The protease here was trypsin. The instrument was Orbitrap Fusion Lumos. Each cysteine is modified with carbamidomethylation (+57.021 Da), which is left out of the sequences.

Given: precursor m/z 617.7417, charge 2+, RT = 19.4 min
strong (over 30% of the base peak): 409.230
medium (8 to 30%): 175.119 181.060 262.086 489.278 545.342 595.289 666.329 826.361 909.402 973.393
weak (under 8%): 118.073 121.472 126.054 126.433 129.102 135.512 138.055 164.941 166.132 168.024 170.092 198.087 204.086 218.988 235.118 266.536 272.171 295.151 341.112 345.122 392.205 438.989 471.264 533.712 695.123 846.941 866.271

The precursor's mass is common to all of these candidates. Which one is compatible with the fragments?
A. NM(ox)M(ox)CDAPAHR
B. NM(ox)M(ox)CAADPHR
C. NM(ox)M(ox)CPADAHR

B
Matched b and y ions per candidate: 5 for A, 7 for B and 5 for C.

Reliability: confident, 99%
Interpreted peaks:
m/z 175.12: y1
m/z 198.09: b2-CH4SO
m/z 235.12: int. PH
m/z 262.09: b2
m/z 295.15: y2-NH3
m/z 345.12: b3-CH4SO
m/z 392.21: y3-NH3
m/z 409.23: y3
m/z 595.29: y5
m/z 666.33: y6
m/z 826.36: y7
m/z 909.40: y8-CH4SO
m/z 973.39: y8